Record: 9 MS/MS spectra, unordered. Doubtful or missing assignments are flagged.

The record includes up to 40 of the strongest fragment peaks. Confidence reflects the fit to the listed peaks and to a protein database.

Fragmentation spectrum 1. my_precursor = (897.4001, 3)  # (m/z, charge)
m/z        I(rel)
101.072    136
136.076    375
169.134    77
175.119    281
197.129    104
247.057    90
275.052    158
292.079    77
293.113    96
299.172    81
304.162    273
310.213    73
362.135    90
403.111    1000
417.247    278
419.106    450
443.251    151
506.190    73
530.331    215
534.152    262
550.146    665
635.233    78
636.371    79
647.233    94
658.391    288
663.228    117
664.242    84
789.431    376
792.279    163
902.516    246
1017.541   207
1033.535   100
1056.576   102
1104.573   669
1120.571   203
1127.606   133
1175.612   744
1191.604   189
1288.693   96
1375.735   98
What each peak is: Imm-Q at 101.072; Imm-Y at 136.076; y1 at 175.119; a2 at 247.057; b2 at 275.052; internal-YE at 293.113; y2 at 304.162; b3 at 403.111; y3 at 417.247; y7-NH3²⁺ at 443.251; y4 at 530.331; b4 at 550.146; a5 at 635.233; y5 at 658.391; b5 at 663.228; y6 at 789.431; b6 at 792.279; y7 at 902.516; y8 at 1017.541; y9 at 1104.573; y10 at 1175.612; y11 at 1288.693; y12 at 1375.735
Best match: C[Pyro-carbamidomethyl]MQM[Oxidation]LESGSYESIASDLMQLIER
How sure: leaning
Other candidates: C[Pyro-carbamidomethyl]M[Oxidation]QMLESGSYESIASDLMQLIER [doubtful]
The fragments leave the site open.
Neutral mass: 2689.178 Da

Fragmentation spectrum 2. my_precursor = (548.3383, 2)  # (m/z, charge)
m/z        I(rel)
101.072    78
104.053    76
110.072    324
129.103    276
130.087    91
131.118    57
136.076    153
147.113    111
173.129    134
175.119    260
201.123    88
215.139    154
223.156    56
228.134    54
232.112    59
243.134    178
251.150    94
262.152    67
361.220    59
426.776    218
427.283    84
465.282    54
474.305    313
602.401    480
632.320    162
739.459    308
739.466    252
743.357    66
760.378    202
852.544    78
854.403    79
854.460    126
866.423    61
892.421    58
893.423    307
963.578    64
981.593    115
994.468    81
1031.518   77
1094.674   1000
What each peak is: Imm-H at 110.072; y1 at 175.119; a2 at 215.139; b2 at 243.134; y2 at 262.152; y3 at 361.220; y7²⁺ at 426.776; y4 at 474.305; y5 at 602.401; y6 at 739.459; y7 at 852.544; y8-H2O at 963.578; y8 at 981.593; prec at 1094.674
Best match: LELHKLVSR selected as M+1
How sure: confident
From protein: Sodium stibogluconate resistance protein (Tb07.27E10.660, Q57ZF5)
Neutral mass: 1094.662 Da (M+1 peak)

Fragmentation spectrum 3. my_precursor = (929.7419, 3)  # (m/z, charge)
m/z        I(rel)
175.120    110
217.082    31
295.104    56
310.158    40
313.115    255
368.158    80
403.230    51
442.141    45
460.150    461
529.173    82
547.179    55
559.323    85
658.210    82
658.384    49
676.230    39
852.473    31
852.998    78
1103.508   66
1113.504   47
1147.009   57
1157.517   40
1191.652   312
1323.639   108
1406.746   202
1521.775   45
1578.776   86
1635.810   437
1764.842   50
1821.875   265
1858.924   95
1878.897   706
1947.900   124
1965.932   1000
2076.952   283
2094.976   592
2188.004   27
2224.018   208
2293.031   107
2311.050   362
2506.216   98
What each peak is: y1 at 175.120; internal-SE at 217.082; b3-NH3 at 313.115; y3 at 403.230; b4-NH3 at 460.150; b5-NH3 at 547.179; y5 at 559.323; y6 at 658.384; b6-NH3 at 676.230; y7 at 852.473; y21-H2O²⁺ at 1103.508; y10 at 1191.652; y12 at 1406.746; y13 at 1521.775; y14 at 1578.776; y15 at 1635.810; y16 at 1764.842; y17 at 1821.875; y18 at 1878.897; y19-H2O at 1947.900; y19 at 1965.932; y20-H2O at 2076.952; y20 at 2094.976; y21 at 2224.018; y22-H2O at 2293.031; y22 at 2311.050
Best match: QSNM[Oxidation]SEESGGEGGDTNPLEH[Carbamidomethyl]VGVVER
How sure: fairly confident
Error: -0.4 ppm
From protein: Sodium stibogluconate resistance protein (Tb07.27E10.660, Q57ZF5)
Neutral mass: 2786.204 Da

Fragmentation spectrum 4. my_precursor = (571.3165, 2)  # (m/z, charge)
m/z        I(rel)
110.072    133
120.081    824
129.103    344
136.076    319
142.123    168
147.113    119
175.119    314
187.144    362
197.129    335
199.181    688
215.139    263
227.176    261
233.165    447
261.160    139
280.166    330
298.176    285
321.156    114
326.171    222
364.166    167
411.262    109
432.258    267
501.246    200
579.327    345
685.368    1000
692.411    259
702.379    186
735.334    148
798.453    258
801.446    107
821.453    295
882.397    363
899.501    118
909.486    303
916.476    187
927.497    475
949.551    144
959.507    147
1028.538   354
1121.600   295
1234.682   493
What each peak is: Imm-Y at 136.076; y1 at 175.119; a2 at 187.144; b2-H2O at 197.129; b2 at 215.139; y2-NH3 at 321.156; b3-H2O at 326.171; y3 at 501.246; y5 at 685.368; y6 at 798.453; y7-H2O at 909.486; y7 at 927.497; y8 at 1028.538
Best match: LTT[Formyl]ILAYYR
How sure: fairly confident
Error: +0.5 ppm
From protein: Variant surface glycoprotein MITAT 1.2 (P26332)
Neutral mass: 1140.618 Da

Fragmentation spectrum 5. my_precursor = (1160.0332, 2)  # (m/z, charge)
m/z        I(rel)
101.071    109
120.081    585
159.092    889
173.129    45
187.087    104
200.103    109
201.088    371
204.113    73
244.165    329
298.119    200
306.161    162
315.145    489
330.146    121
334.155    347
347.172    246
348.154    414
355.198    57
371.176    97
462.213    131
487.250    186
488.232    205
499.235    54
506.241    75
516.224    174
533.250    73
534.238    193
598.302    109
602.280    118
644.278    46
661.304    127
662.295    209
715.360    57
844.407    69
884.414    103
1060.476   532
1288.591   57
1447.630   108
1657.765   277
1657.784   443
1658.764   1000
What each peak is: Imm-Q at 101.071; Imm-F at 120.081; Imm-W at 159.092; b2 at 201.088; y2 at 244.165; internal-FW-CO at 306.161; internal-WQ at 315.145; b3-H2O at 330.146; internal-FW at 334.155; b3 at 348.154; y3-NH3 at 355.198; internal-PLC[Carbamidomethyl] at 371.176; internal-FWQ at 462.213; y4 at 487.250; internal-QPLC[Carbamidomethyl] at 499.235; a4 at 506.241; b4-H2O at 516.224; internal-AFWQ at 533.250; b4 at 534.238; internal-PLC[Carbamidomethyl]QV at 598.302; y5 at 602.280; b5-H2O at 644.278; b5 at 662.295; y6 at 715.360; y7 at 844.407; y15-H2O²⁺ at 884.414; y9 at 1060.476; y12 at 1447.630; y14 at 1657.765
Best match: Q[Deamidated]AFWQPLC[Carbamidomethyl]QVSEELDDQPK
How sure: leaning
Other candidates: QAFWQPLC[Carbamidomethyl]Q[Deamidated]VSEELDDQPK [doubtful]; QAFWQ[Deamidated]PLC[Carbamidomethyl]QVSEELDDQPK [doubtful]
The fragments leave the site open.
From protein: Variant surface glycoprotein MITAT 1.2 (P26332)
Neutral mass: 2318.052 Da

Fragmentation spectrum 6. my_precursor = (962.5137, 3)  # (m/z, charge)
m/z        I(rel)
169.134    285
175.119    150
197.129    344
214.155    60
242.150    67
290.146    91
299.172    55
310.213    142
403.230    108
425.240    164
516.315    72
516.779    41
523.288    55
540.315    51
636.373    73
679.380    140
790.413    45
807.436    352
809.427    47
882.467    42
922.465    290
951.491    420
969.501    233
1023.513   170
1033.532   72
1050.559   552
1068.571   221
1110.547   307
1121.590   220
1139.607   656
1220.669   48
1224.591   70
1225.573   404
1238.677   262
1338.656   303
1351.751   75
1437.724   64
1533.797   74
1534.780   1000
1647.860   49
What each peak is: internal-PV-CO at 169.134; y1 at 175.119; internal-PV at 197.129; a2 at 214.155; b2 at 242.150; y2 at 290.146; internal-LGQ at 299.172; internal-VLP at 310.213; y3 at 403.230; internal-PVID at 425.240; y4 at 516.315; b5-NH3 at 523.288; b5 at 540.315; b6-NH3 at 636.373; y5 at 679.380; y6-NH3 at 790.413; y6 at 807.436; b9 at 882.467; y7 at 922.465; b10-H2O at 951.491; b10 at 969.501; y8 at 1023.513; b11-H2O at 1050.559; b11 at 1068.571; y9 at 1110.547; b12-H2O at 1121.590; b12 at 1139.607; b13-H2O at 1220.669; y10 at 1225.573; b13 at 1238.677; y11 at 1338.656; b14 at 1351.751; y12 at 1437.724; y13 at 1534.780; y14 at 1647.860
Best match: QILGQLDGGSVAVLPVIDSTN[Deamidated]QYLLDR
How sure: confident
Error: +0.4 ppm
From protein: Bifunctional ligase/repressor BirA (birA, P06709)
Neutral mass: 2884.519 Da

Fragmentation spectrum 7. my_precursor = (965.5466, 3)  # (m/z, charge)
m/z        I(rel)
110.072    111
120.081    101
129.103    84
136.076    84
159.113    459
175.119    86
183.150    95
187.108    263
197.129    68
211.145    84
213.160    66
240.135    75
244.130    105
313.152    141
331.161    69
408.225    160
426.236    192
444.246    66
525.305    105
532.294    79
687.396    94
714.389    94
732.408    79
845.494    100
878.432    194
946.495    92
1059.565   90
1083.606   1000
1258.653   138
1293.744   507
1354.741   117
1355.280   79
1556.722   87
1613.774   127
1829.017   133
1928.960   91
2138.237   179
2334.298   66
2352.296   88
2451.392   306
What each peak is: Imm-H at 110.072; y1-H2O at 129.103; a2 at 159.113; internal-LP-CO at 183.150; b2 at 187.108; internal-VP at 197.129; internal-LP at 211.145; internal-LV at 213.160; b3 at 244.130; b4-H2O at 313.152; b4 at 331.161; b5-H2O at 426.236; b5 at 444.246; b6-H2O at 525.305; y7 at 687.396; y11 at 1083.606; y13 at 1293.744; y18 at 1829.017; y21 at 2138.237; y23-H2O at 2334.298; y23 at 2352.296; y24 at 2451.392
Best match: SVGSLVS[Formyl]VPVIHGEVLPLPGELGVIEAAK
How sure: tentative
Neutral mass: 2893.618 Da

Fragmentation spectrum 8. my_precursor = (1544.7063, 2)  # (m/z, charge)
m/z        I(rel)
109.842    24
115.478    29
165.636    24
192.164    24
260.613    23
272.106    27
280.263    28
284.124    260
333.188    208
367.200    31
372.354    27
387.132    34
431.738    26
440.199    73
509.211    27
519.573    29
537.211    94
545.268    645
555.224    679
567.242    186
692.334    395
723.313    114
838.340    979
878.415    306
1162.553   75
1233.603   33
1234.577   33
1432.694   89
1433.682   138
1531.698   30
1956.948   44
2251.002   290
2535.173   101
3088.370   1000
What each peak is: b2 at 272.106; internal-PAD at 284.124; y3 at 333.188; b4 at 440.199; b5-H2O at 537.211; y5 at 545.268; b5 at 555.224; internal-PADPAD at 567.242; y6 at 692.334; b7 at 723.313; b8 at 838.340; y7 at 878.415; y10 at 1162.553; y11 at 1233.603; y13 at 1432.694
Best match: C[Pyro-carbamidomethyl]KPADPADPTSSEAFVAQAGQVWFPDSAR
How sure: tentative
Neutral mass: 3087.398 Da

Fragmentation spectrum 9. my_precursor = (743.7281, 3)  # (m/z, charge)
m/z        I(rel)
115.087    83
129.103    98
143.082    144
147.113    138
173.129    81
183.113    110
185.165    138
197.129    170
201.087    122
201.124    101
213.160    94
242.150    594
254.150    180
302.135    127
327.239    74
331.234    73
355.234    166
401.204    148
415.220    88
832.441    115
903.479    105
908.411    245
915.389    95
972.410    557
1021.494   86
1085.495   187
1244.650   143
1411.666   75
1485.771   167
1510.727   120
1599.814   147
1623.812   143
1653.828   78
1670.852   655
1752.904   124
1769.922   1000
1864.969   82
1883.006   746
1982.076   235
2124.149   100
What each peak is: none made
Best match: no reliable match
Neutral mass: 2228.162 Da

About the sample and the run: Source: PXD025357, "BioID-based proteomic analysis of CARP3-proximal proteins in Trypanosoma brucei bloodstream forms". The biological source of the sample is Trypanosoma brucei. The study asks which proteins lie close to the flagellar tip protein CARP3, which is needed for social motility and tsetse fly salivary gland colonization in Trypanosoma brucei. Cleavage enzyme: trypsin. The data come from Q Exactive. Fragment m/z values are singly charged equivalents where a charge could be assigned, and as recorded otherwise.